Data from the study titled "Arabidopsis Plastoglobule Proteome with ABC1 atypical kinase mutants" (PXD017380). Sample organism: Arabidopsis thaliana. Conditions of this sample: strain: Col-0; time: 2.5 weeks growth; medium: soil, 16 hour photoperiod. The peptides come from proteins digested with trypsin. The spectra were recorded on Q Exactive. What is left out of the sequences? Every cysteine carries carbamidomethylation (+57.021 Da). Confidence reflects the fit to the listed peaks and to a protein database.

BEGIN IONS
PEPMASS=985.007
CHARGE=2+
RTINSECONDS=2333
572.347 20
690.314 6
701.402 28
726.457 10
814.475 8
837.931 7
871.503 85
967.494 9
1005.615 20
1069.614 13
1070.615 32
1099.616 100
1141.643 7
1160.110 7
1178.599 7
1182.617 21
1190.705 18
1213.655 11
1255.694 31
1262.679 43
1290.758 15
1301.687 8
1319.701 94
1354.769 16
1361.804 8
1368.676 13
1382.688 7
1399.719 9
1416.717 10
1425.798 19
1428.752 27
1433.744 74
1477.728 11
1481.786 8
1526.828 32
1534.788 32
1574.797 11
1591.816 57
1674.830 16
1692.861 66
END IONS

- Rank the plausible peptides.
  1) IYTGTNGYLDGLEIGQVR (99%)

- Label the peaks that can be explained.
  690.314 (b(7)-NH3), 701.402 (y(6)), 814.475 (y(7)), 837.931 (y(16)-H2O++), 871.503 (y(8)), 1099.616 (y(10)), 1262.679 (y(11)), 1301.687 (y(12)-H2O), 1319.701 (y(12)), 1416.717 (y(13)-NH3), 1433.744 (y(13)), 1534.788 (y(14)), 1574.797 (y(15)-NH3), 1591.816 (y(15)), 1692.861 (y(16))

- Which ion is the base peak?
  You are looking at y(10) at m/z 1099.616, which corresponds to the last 10 residues (LDGLEIGQVR), charge 1+.